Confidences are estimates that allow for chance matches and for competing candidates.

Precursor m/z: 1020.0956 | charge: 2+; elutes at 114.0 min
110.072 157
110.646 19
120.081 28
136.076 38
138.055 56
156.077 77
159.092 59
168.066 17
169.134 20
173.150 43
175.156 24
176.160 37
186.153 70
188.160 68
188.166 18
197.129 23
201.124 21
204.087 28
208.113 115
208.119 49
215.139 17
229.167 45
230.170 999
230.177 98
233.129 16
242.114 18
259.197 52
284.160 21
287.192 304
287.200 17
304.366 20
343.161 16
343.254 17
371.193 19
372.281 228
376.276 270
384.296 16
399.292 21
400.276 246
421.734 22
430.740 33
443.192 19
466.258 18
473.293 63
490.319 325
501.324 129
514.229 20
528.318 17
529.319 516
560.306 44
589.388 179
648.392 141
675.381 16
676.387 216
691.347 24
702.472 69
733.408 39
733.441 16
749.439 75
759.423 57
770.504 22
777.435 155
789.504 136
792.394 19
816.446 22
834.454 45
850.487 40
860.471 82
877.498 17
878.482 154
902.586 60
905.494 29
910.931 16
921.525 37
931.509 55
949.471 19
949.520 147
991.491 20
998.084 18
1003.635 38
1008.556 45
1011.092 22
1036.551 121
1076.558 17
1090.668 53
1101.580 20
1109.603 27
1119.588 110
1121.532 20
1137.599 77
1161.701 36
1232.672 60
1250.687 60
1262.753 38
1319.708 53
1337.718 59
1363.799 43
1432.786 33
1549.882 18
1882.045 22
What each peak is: y1 +K(tmt) at 376.28, y2 +N at 490.32, y3 +V at 589.39, y4 +L at 702.47, y5 +S at 789.50, y6 +L at 902.59, y7 +T at 1003.64, y8 +S at 1090.67, y9 +A at 1161.70, y10 +T at 1262.75, y11 +T at 1363.80, b1 +(tmt)-G at 287.19, b2 +I at 400.28, b3 +E at 529.32, b4 +F at 676.39, b5 +T at 777.44, b6 +T at 878.48, b7 +A at 949.52, b8 +S at 1036.55, b9 +T at 1137.60, b10 +L at 1250.69, b11 +S at 1337.72, b13 +LV at 1549.88, y2-NH3 at 473.29, b5-H2O at 759.42, b6-H2O at 860.47, b7-H2O at 931.51, b9-H2O at 1119.59, b10-H2O at 1232.67, b11-H2O at 1319.71, b12-H2O at 1432.79, a1 at 259.20, a2 at 372.28, a3 at 501.32, a4 at 648.39, a5 at 749.44, a6 at 850.49, a7 at 921.53, a8 at 1008.56, a9 at 1109.60, p-H2O++ at 1011.09, int(TL-H2O) at 197.13, int(LS) at 201.12, int(TL) at 215.14, imm(F) at 120.08, tag ion at 230.17
Candidates:
1) (tmt)-GIEFTTASTLSLVNK(tmt) (0.99)
Elemental formula: C86[13C]8H157N19[15N]2O28 | Monoisotopic mass: 2038.1716 Da | Error: +2.5 ppm | Matched intensity: 76% | Bond coverage: 14 of 14 | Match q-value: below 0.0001 | From protein: Protein SON (SON, P18583) | Precursor neutral mass: 2038.177 Da | Residues the ladder does not order: none

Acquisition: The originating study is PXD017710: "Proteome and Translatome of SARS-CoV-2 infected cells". Source organism: Homo sapiens. Experimental condition: run type: fraction series; material: cells; fraction: 7. Cleavage enzyme: trypsin. Peptides were fragmented with HCD and the spectra were recorded on Q Exactive HF.